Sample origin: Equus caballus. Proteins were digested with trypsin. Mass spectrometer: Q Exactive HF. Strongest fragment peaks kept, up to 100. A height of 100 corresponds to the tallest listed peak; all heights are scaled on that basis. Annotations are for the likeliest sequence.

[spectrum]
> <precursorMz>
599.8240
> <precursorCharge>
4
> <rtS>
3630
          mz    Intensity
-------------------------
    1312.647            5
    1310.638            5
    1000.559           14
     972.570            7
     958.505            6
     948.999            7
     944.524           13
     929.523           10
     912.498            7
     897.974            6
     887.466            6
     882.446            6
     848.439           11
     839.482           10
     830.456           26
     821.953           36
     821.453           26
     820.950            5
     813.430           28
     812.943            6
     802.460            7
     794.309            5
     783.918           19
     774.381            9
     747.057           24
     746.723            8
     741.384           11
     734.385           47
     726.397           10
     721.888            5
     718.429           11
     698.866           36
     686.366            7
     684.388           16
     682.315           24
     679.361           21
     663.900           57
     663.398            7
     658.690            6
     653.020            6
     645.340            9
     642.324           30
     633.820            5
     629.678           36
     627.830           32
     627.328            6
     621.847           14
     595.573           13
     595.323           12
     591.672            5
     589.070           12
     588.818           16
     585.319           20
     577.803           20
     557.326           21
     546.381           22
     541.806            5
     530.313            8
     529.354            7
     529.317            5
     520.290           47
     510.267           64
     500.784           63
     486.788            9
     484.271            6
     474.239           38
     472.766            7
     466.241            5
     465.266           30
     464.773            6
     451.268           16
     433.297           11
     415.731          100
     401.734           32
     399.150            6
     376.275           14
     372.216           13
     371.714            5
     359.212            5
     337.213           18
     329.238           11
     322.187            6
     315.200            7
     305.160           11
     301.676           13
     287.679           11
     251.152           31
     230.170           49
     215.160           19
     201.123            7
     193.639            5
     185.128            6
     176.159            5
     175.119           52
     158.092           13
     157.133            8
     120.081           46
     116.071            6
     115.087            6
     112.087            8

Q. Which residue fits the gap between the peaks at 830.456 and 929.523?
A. That is a gap of 99.067, so it matches valine (V) (residue mass 99.068).

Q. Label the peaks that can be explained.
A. imm R-NH3 at 112.087, imm F at 120.081, internal AL-CO at 157.133, y(1)-NH3 at 158.092, y(1) at 175.119, internal AL at 185.128, b(1) 2+ at 193.639, internal TV at 201.123, tag ion at 230.170, b(2) 2+ at 251.152, b(3) 2+ at 301.676, y(2)-NH3 at 305.160, y(2) at 322.187, b(5) 2+ at 415.731, b(6) 2+ at 465.266, b(2)-NH3 at 484.271, b(7) 2+ at 500.784, y(4) at 510.267, y(7) 2+ at 520.290, internal DK[TMT6plex]G at 530.313, b(8) 2+ at 557.326, y(8) 2+ at 577.803, b(3)-NH3 at 585.319, parent-H2O 4+ at 595.323, parent-NH3 4+ at 595.573, b(9) 2+ at 621.847, b(13) 3+ at 629.678, y(9) 2+ at 642.324, internal DK[TMT6plex]GD at 645.340, b(14) 3+ at 658.690, b(10) 2+ at 679.361, y(6) at 682.315, b(4)-NH3 at 684.388, y(10) 2+ at 698.866, y(11) 2+ at 734.385, y(12) 2+ at 783.918, a(5) at 802.460, b(5)-NH3 at 813.430, b(5) at 830.456, y(13) 2+ at 848.439, y(14) 2+ at 897.974, b(6)-NH3 at 912.498, b(6) at 929.523, a(7) at 972.570, b(7) at 1000.559

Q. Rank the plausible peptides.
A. [TMT6plex]-RDTVEVALEDK[TMT6plex]GDSTFR
Chance of being right: 99%
Close rivals: -